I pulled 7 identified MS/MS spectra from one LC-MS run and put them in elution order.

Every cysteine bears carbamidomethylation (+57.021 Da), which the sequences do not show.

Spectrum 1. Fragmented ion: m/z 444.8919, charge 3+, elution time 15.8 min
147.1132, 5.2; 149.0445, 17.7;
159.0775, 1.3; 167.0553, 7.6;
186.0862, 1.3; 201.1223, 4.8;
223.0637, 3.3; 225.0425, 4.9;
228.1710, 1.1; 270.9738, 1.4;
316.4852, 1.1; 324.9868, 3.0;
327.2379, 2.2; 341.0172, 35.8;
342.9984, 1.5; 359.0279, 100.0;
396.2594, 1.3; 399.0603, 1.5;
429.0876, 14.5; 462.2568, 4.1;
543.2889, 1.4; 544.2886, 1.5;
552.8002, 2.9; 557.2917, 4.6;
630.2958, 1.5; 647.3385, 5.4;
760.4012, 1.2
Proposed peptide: KVVDDEGQESVK - high, 90%
Explained intensity: 10%
Labelled peaks: 147.1132 -> y1 | 462.2568 -> y4 | 647.3385 -> y6 | 228.1710 -> b2 | 327.2379 -> b3 | 557.2917 -> b5

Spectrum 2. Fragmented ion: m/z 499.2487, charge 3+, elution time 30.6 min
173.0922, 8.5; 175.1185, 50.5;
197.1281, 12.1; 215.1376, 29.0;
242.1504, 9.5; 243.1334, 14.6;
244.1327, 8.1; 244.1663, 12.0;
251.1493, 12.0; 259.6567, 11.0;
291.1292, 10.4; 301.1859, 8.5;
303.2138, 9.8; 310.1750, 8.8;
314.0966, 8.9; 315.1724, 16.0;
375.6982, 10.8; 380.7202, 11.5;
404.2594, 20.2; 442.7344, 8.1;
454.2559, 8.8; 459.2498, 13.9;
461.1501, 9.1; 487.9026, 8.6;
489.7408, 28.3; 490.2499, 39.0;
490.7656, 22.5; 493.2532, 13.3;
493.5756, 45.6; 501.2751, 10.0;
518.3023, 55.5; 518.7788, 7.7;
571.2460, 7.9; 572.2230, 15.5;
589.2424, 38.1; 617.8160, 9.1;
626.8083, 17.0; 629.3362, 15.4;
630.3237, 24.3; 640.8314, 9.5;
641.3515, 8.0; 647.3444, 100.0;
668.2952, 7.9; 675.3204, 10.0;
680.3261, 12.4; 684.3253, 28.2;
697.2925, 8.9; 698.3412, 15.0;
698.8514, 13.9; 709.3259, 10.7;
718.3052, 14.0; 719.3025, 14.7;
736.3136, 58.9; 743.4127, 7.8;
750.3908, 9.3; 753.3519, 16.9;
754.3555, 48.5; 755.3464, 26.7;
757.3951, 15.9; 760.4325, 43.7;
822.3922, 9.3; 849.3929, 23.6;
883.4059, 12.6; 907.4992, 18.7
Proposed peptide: KDSEEFLENTKR - very high, 99%
Explained intensity: 63%
Labelled peaks: 175.1185 -> y1 | 303.2138 -> y2 | 404.2594 -> y3 | 518.3023 -> y4 | 259.6567 -> y4++ | 647.3444 -> y5 | 760.4325 -> y6 | 380.7202 -> y6++ | 907.4992 -> y7 | 454.2559 -> y7++ | 518.7788 -> y8++ | 626.8083 -> y10++ | 684.3253 -> y11++ | 244.1327 -> b2 | 589.2424 -> b5 | 736.3136 -> b6 | 849.3929 -> b7 | 501.2751 -> y4-NH3 | 629.3362 -> y5-H2O | 630.3237 -> y5-NH3 | 315.1724 -> y5-H2O++ | 743.4127 -> y6-NH3 | 617.8160 -> y10-H2O++ | 675.3204 -> y11-H2O++ | 571.2460 -> b5-H2O | 572.2230 -> b5-NH3 | 718.3052 -> b6-H2O | 719.3025 -> b6-NH3 | 493.2532 -> precursor-H2O+++ | 493.5756 -> precursor-NH3+++ | 215.1376 -> internal-LE-CO | 243.1334 -> internal-LE | 461.1501 -> internal-DSEE

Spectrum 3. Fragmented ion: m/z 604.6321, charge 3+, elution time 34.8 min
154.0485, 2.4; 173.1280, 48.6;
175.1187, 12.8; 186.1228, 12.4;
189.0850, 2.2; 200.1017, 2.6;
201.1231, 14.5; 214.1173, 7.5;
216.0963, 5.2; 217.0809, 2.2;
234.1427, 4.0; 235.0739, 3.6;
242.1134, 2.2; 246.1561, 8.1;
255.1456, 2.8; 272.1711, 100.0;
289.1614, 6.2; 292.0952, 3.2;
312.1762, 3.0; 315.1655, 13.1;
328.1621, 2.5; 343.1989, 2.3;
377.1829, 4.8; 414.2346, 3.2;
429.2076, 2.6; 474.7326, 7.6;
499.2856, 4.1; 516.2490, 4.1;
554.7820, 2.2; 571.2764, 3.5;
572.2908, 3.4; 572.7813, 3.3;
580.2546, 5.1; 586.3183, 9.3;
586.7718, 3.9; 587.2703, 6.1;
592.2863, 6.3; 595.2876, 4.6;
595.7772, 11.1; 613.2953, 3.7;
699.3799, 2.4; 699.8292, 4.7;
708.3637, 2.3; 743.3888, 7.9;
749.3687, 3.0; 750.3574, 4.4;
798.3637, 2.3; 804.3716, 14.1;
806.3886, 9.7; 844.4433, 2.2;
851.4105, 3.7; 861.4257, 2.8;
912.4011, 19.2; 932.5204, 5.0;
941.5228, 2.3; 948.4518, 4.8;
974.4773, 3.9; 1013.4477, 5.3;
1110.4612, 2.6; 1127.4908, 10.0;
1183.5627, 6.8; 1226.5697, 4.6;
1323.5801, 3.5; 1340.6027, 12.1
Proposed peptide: TVNVNTPGQSDKPSDPR - very high, 99%
Explained intensity: 55%
Labelled peaks: 175.1187 -> y1 | 272.1711 -> y2 | 571.2764 -> y5 | 699.3799 -> y6 | 1183.5627 -> y11 | 592.2863 -> y11++ | 699.8292 -> y13++ | 749.3687 -> y14++ | 806.3886 -> y15++ | 201.1231 -> b2 | 315.1655 -> b3 | 414.2346 -> b4 | 255.1456 -> y2-NH3 | 708.3637 -> b7-H2O | 173.1280 -> a2 | 186.1228 -> internal-VN-CO | 214.1173 -> internal-VN | 216.0963 -> internal-NT | 328.1621 -> internal-NVN | 429.2076 -> internal-NVNT | 613.2953 -> internal-PGQSDK

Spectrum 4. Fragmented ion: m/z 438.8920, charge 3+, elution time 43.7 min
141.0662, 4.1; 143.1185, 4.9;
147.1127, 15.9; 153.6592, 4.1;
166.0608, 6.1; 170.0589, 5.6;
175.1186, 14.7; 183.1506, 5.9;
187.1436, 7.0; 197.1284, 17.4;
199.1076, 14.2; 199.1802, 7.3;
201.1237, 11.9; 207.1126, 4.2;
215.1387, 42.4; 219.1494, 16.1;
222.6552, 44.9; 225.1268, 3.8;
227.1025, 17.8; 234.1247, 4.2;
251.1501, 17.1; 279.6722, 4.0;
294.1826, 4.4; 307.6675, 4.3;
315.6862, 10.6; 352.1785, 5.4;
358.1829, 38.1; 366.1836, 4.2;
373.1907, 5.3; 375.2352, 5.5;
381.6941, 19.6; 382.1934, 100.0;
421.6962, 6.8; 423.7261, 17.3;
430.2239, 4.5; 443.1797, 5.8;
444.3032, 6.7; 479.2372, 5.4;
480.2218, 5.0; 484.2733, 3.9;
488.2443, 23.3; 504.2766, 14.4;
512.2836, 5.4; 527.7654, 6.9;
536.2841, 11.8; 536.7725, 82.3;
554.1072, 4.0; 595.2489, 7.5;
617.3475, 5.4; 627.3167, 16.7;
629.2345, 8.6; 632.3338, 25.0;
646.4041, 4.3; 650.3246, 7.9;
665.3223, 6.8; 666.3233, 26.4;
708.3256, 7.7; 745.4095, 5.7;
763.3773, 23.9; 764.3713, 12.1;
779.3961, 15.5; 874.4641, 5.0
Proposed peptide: ELPETDADLRR - very high, 99%
Explained intensity: 35%
Labelled peaks: 175.1186 -> y1 | 444.3032 -> y3 | 222.6552 -> y3++ | 315.6862 -> y5++ | 423.7261 -> y7++ | 488.2443 -> y8++ | 536.7725 -> y9++ | 358.1829 -> y9+++ | 479.2372 -> y8-H2O++ | 527.7654 -> y9-H2O++ | 225.1268 -> b2-H2O | 215.1387 -> a2 | 443.1797 -> internal-PETD

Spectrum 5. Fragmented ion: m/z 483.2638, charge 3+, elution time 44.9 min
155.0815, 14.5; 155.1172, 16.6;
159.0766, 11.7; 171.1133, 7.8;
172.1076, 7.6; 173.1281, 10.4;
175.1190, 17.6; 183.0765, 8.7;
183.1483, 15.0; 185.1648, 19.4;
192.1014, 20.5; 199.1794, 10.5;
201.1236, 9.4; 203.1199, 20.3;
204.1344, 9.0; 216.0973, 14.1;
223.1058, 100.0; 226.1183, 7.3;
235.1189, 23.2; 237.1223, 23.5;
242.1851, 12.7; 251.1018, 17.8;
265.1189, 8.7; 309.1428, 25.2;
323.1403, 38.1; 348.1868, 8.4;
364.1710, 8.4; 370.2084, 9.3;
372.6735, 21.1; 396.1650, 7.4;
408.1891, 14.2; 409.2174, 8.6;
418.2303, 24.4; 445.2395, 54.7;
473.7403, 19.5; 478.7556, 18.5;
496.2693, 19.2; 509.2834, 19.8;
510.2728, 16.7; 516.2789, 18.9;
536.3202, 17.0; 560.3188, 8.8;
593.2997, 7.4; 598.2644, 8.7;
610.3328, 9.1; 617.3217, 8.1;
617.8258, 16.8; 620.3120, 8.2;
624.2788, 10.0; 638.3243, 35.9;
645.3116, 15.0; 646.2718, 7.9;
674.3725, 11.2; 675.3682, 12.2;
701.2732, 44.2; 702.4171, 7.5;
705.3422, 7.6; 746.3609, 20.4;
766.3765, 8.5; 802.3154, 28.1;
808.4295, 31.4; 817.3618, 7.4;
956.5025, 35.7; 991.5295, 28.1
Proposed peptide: SYLKPITEAPSNK - very high, 99%
Explained intensity: 25%
Labelled peaks: 348.1868 -> y3 | 445.2395 -> y4 | 516.2789 -> y5 | 746.3609 -> y7 | 956.5025 -> y9 | 478.7556 -> y9++ | 251.1018 -> b2 | 702.4171 -> b6 | 223.1058 -> a2

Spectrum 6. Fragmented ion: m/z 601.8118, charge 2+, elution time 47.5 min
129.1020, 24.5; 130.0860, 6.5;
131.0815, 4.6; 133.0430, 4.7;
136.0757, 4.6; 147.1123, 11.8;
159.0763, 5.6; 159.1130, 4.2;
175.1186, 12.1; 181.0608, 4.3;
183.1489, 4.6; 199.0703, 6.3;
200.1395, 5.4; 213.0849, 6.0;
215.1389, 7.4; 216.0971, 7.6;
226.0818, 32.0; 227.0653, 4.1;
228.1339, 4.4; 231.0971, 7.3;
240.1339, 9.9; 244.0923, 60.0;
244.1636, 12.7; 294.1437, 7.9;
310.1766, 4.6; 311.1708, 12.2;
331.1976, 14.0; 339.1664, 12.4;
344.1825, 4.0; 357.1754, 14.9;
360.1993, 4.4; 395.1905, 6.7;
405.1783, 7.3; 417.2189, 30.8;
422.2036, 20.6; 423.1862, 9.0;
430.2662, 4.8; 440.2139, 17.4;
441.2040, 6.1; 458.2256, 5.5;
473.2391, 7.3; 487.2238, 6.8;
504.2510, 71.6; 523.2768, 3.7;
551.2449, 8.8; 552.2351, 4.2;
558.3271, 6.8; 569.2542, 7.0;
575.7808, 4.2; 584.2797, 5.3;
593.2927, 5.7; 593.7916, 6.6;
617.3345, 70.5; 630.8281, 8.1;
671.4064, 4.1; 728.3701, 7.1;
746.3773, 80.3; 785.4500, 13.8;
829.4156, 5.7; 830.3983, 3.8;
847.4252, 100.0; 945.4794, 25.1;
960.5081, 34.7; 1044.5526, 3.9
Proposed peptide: ASVCNLQVSPK - high, 90%
Explained intensity: 19%
Labelled peaks: 147.1123 -> y1 | 244.1636 -> y2 | 331.1976 -> y3 | 430.2662 -> y4 | 558.3271 -> y5 | 671.4064 -> y6 | 785.4500 -> y7 | 945.4794 -> y8 | 473.2391 -> y8++ | 1044.5526 -> y9 | 159.0763 -> b2 | 129.1020 -> y1-H2O | 130.0860 -> y1-NH3 | 240.1339 -> b3-H2O | 131.0815 -> a2 | 593.2927 -> precursor-NH3++ | 133.0430 -> Imm-C(cam) | 593.7916 -> precursor-NH3++ 13C

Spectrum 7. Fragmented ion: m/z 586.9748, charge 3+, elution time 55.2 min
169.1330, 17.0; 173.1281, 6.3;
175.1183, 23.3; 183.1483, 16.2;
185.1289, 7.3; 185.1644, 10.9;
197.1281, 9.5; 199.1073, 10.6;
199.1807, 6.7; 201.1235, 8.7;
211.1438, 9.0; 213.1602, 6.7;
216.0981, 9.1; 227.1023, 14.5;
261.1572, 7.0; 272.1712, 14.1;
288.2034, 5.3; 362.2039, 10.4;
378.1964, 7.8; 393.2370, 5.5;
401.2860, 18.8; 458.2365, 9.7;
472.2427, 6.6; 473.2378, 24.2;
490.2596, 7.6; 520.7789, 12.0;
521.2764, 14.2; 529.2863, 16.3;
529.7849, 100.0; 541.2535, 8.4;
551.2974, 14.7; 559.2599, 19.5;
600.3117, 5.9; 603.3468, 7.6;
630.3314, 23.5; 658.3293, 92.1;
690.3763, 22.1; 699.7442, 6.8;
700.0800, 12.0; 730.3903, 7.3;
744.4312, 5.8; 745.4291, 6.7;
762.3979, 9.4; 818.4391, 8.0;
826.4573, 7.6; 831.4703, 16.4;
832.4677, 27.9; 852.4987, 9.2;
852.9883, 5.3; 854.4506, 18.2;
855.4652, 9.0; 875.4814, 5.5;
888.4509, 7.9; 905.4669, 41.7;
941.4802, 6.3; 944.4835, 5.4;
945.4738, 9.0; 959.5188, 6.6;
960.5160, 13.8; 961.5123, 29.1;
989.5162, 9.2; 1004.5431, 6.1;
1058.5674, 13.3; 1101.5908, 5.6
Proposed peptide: RWESVPVSQSLQTNK - very high, 99%
Explained intensity: 38%
Labelled peaks: 261.1572 -> y2 | 362.2039 -> y3 | 490.2596 -> y4 | 603.3468 -> y5 | 690.3763 -> y6 | 818.4391 -> y7 | 905.4669 -> y8 | 1004.5431 -> y9 | 1101.5908 -> y10 | 551.2974 -> y10++ | 559.2599 -> b4 | 658.3293 -> b5 | 378.1964 -> b6++ | 854.4506 -> b7 | 941.4802 -> b8 | 472.2427 -> y4-H2O | 473.2378 -> y4-NH3 | 888.4509 -> y8-NH3 | 541.2535 -> b4-H2O | 630.3314 -> a5 | 826.4573 -> a7
Probably co-isolated: LPESNQTLLR [z=2] - 175.1183 -> y1 | 211.1438 -> b2 | 288.2034 -> y2 | 401.2860 -> y3 | 744.4312 -> y6 | 831.4703 -> y7 | 960.5160 -> y8

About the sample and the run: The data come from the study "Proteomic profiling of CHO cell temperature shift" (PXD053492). Sample from Cricetulus griseus. Conditions of this sample: strain: CHO-K1 (monoclonal antibody producing); material: cells; medium: SFM-II; treatment: 37 °C (no shift). Proteolysis: trypsin. Tandem mass spectra were obtained on Orbitrap Eclipse by means of HCD fragmentation.